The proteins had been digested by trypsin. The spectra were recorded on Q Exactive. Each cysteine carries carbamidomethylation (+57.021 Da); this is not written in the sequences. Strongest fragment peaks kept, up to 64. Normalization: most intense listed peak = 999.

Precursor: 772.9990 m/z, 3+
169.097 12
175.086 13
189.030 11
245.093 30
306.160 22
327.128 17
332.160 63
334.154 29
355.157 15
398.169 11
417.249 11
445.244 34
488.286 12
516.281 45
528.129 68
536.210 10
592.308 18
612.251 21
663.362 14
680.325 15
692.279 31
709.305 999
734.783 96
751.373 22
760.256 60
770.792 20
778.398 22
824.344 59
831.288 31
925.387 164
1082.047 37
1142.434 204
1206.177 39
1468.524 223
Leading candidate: FWPAYIAPNDGCTDPCNYR, 90%
Modifications: only the fixed ones; Chemical formula: C103H141N27O31S2; Calculated mass: 2315.9728 Da; Mass error: +1.0 ppm; Explained intensity: 74%; Bond coverage: 8 of 18; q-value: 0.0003; Stretches of unproven order: F1-W2, P3-I6, P8-D10, G11-C12, C16-R19
Fragment ions: internal PA = 169.097, a2 = 306.160, internal PND = 327.128, internal PAY = 332.160, b2 = 334.154, y5^2+ = 355.157, internal APND = 398.169, internal PAYI = 445.244, internal PAYIA = 516.281, y4 = 612.251, y5-17 = 692.279, y5 = 709.305, y12^2+ = 734.783, b6 = 778.398, y6 = 824.344, y7 = 925.387, y9 = 1142.434